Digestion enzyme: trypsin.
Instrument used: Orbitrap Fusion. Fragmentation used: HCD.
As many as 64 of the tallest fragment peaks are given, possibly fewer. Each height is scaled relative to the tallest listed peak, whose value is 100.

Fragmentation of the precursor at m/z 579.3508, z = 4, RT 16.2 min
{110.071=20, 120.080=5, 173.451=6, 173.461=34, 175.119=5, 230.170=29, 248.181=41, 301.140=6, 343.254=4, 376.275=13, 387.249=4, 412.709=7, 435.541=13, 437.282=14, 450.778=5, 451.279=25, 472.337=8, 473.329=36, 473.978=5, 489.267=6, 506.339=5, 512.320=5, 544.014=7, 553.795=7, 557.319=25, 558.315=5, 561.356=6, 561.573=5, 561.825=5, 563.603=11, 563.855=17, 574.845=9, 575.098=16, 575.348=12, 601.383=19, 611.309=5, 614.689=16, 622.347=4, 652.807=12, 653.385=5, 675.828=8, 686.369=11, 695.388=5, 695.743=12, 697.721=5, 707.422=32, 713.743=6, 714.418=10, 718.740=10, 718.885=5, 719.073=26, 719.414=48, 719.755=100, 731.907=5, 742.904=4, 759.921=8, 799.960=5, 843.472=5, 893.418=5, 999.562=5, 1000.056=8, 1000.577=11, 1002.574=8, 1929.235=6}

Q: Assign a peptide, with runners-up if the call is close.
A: [TMT6plex]-EK[TMT6plex]GQPDEELK[TMT6plex]PK[TMT6plex], probability 0.99

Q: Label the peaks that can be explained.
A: 376.275 is y1+; 473.329 is y2+; 472.337 is y4++; 601.383 is y6++; 707.422 is y8++; 799.960 is y10++; 387.249 is b3++; 451.279 is b4++; 557.319 is b6++; 742.904 is b9++; 614.689 is b10+++; 574.845 is p-H2O++++; 575.098 is p-NH3++++; 230.170 is intact tag; 575.348 is p-NH3++++ isotope